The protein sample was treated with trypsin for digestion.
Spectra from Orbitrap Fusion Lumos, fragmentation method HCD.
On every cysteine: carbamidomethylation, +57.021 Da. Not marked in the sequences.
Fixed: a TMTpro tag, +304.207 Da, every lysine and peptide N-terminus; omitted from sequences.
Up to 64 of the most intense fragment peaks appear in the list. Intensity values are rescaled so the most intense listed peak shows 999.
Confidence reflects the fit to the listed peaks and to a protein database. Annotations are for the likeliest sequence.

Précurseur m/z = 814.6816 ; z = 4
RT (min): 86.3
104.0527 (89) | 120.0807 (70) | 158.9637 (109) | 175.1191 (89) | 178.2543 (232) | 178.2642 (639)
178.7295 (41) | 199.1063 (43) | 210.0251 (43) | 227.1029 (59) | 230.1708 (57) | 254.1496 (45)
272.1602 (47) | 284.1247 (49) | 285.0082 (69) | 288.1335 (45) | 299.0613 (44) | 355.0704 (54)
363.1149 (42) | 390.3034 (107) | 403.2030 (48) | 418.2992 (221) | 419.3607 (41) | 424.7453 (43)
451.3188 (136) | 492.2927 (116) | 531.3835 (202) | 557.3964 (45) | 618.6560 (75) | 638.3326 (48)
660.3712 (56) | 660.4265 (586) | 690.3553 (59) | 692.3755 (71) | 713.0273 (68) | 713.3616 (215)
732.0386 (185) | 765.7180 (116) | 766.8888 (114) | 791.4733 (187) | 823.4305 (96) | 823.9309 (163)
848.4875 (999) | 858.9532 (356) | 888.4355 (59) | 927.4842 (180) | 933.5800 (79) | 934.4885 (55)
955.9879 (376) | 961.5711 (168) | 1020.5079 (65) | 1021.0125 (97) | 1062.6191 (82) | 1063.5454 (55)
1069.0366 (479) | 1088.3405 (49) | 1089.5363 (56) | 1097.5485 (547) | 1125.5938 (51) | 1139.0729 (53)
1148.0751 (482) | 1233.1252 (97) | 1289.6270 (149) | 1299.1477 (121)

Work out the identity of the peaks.
175.1191 [y1] | 492.2927 [y4] | 692.3755 [y6] | 1063.5454 [y9] | 1289.6270 [y11] | 766.8888 [y13^2+] | 823.4305 [y14^2+] | 858.9532 [y15^2+] | 927.4842 [y16^2+] | 618.6560 [y16^3+] | 955.9879 [y17^2+] | 1020.5079 [y18^2+] | 1069.0366 [y19^2+] | 713.0273 [y19^3+] | 1097.5485 [y20^2+] | 732.0386 [y20^3+] | 1148.0751 [y21^2+] | 765.7180 [y21^3+] | 1233.1252 [y23^2+] | 418.2992 [b1] | 531.3835 [b2] | 660.4265 [b3] | 791.4733 [b4] | 848.4875 [b5] | 961.5711 [b6] | 1062.6191 [b7] | 1139.0729 [y21-H2O^2+] | 390.3034 [a1] | 933.5800 [a6] | 199.1063 [internal PE-CO] | 227.1029 [internal PE] | 254.1496 [internal GIT-H2O] | 272.1602 [internal GIT] | 284.1247 [internal GPE] | 403.2030 [internal MGIT] | 104.0527 [immonium M] | 120.0807 [immonium F] | 823.9309 [y14^2+ iso1] | 1021.0125 [y18^2+ iso1]

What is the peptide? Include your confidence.
ILEMGITGPEGHALSRPEELEAEAVFR (confident, 99%)

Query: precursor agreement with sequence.
Calculated m/z: 814.6805; error: +1.3 ppm.

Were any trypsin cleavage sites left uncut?
Missed sites: 0.

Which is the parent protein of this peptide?
Dihydropyrimidinase-related protein 1 (Crmp1, P97427), residues 212 to 238.